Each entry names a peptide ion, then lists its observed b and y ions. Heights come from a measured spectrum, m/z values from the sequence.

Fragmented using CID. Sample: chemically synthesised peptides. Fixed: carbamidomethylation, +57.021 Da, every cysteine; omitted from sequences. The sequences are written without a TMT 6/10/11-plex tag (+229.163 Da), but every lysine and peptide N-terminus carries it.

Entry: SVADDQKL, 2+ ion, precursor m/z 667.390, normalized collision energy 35
602.335 100 = b4
617.418 89 = y3
717.362 77 = b5
601.843 69 = b7(2+)
732.445 59 = y4
918.509 25 = y6
487.308 17 = b3
489.360 17 = y2
416.271 15 = b2
847.472 13 = y5
1017.578 11 = y7
317.202 10 = b1
845.420 8 = b6
424.240 3 = y5(2+)
366.726 2 = y4(2+)
509.293 2 = y7(2+)

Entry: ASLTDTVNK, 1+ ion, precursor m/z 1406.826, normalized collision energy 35
690.435 100 = y4
717.398 83 = b5
1106.625 53 = y8
1031.557 44 = b8
917.514 39 = b7
818.446 35 = b6
490.319 21 = y2
906.509 21 = y6
805.462 13 = y5
589.387 11 = y3
1019.593 11 = y7
501.323 8 = b3
602.371 8 = b4

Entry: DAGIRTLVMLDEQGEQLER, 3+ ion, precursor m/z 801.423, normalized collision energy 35
707.900 100 = b11(2+)
988.469 40 = y8
1029.536 30 = y18(2+)
780.390 26 = y13(2+)
929.483 25 = b15(2+)
772.421 24 = b12(2+)
1114.575 23 = b18(2+)
994.018 18 = y17(2+)
731.368 14 = y6
650.386 13 = b10(2+)
836.451 13 = b13(2+)
859.427 12 = y7
1103.496 11 = y9
528.324 10 = b8(2+)
545.304 10 = y4
593.844 10 = b9(2+)
345.197 9 = b1
864.961 8 = b14(2+)
473.256 7 = b3
586.340 7 = b4
956.573 6 = b7
674.347 5 = y5
742.441 5 = b5
1216.580 5 = y10
1347.621 5 = y11
1446.689 5 = y12
478.790 4 = b7(2+)
1050.054 4 = b17(2+)
371.724 3 = b5(2+)
723.848 3 = y12(2+)
830.914 3 = y14(2+)
843.489 3 = b6
965.507 3 = y16(2+)
1055.641 3 = b8
416.234 2 = b2
417.246 2 = y3
422.248 2 = b6(2+)
908.965 2 = y15(2+)
1186.682 2 = b9
1299.766 2 = b10
273.156 1 = y4(2+)
304.162 1 = y2
430.217 1 = y7(2+)
552.252 1 = y9(2+)
608.794 1 = y10(2+)
1414.793 1 = b11
1559.773 1 = y13
1660.821 1 = y14

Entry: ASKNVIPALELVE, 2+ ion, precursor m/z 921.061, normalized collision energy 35
798.000 100 = b11(2+)
741.458 56 = b10(2+)
1071.693 42 = b6
847.534 34 = b12(2+)
536.350 22 = b6(2+)
676.937 12 = b9(2+)
620.395 10 = b8(2+)
958.609 9 = b5
770.429 8 = y7
727.445 4 = y11(2+)
770.961 3 = y12(2+)
859.540 2 = b4
883.513 2 = y8
1239.782 2 = b8
1352.867 2 = b9
1481.909 2 = b10
584.876 1 = b7(2+)
745.497 1 = b3

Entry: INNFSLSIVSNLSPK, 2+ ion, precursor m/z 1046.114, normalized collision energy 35
473.328 100 = y2
874.520 48 = y6
1618.900 47 = b13
973.588 38 = y7
1217.709 35 = b9
1531.868 31 = b12
560.361 30 = y3
1005.557 29 = b7
918.525 28 = b6
376.276 27 = y1
1173.704 24 = y9
805.441 23 = b5
787.488 21 = y5
1118.641 21 = b8
1418.784 19 = b11
673.445 17 = y4
1373.820 16 = y11
718.409 14 = b4
571.340 13 = b3
1086.672 13 = y8
1520.889 12 = y12
1748.974 12 = y14
1286.788 10 = y10
1304.741 10 = b10
457.297 9 = b2
1634.932 5 = y13
1715.953 5 = b14
343.254 4 = b1
643.898 2 = y10(2+)
687.414 2 = y11(2+)
817.969 2 = y13(2+)
487.298 1 = y7(2+)
543.840 1 = y8(2+)

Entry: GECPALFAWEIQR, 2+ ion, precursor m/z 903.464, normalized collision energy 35
1230.663 100 = y10
1390.666 84 = b10
857.439 67 = b6
1075.544 60 = b8
416.262 56 = y3
1004.507 51 = b7
744.355 45 = b5
949.489 43 = y7
576.265 39 = b3
802.421 32 = y6
1062.573 19 = y8
1261.624 18 = b9
731.383 17 = y5
1631.809 17 = b12
1503.750 13 = b11
1133.610 10 = y9
545.304 8 = y4
1519.736 8 = y12
287.192 6 = b1
673.318 6 = b4
303.178 2 = y2

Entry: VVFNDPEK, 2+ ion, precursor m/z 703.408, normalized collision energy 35
602.371 100 = y3
804.445 91 = b5
376.276 12 = y1
329.239 8 = b1
428.307 8 = b2
1077.578 8 = y7
978.509 7 = y6
575.375 5 = b3
1030.541 4 = b7
831.441 3 = y5
505.318 2 = y2
717.398 2 = y4

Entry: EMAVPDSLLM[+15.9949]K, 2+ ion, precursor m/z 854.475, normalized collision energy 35
660.359 100 = b4
1048.591 78 = y7
561.290 44 = b3
836.511 35 = y5
872.439 26 = b6
376.276 19 = y1
1332.674 11 = b10
359.213 10 = b1
1147.659 10 = y8
490.253 9 = b2
1185.639 8 = b9
1349.737 8 = y10
523.311 6 = y2
1072.555 5 = b8
1218.697 5 = y9
636.395 4 = y3
749.479 3 = y4
524.799 2 = y7(2+)
574.333 2 = y8(2+)
675.372 2 = y10(2+)
951.538 2 = y6
959.471 2 = b7

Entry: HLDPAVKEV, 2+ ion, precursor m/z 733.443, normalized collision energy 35
871.545 100 = y6
595.340 97 = b3
674.903 16 = b8(2+)
986.572 13 = y7
367.229 11 = b1
1099.656 10 = y8
480.313 8 = b2
604.387 7 = y3
610.382 5 = b7(2+)
703.455 4 = y4
862.498 3 = b6
763.430 2 = b5
774.492 1 = y5

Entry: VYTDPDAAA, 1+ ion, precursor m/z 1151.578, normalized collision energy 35
708.377 100 = b4
920.456 39 = b6
1062.531 25 = b8
991.493 18 = b7
593.350 6 = b3
492.302 5 = b2
329.239 2 = b1
823.347 2 = y8
805.429 1 = b5

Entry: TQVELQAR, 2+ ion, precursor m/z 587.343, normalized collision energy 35
687.387 100 = b4
487.299 76 = y4
558.345 38 = b3
928.530 34 = b6
800.472 32 = b5
999.567 26 = b7
843.468 25 = y7
459.276 21 = b2
715.410 15 = y6
331.218 14 = b1
616.341 13 = y5
175.119 8 = y1
422.238 7 = y7(2+)
246.156 4 = y2
374.215 4 = y3
358.208 1 = y6(2+)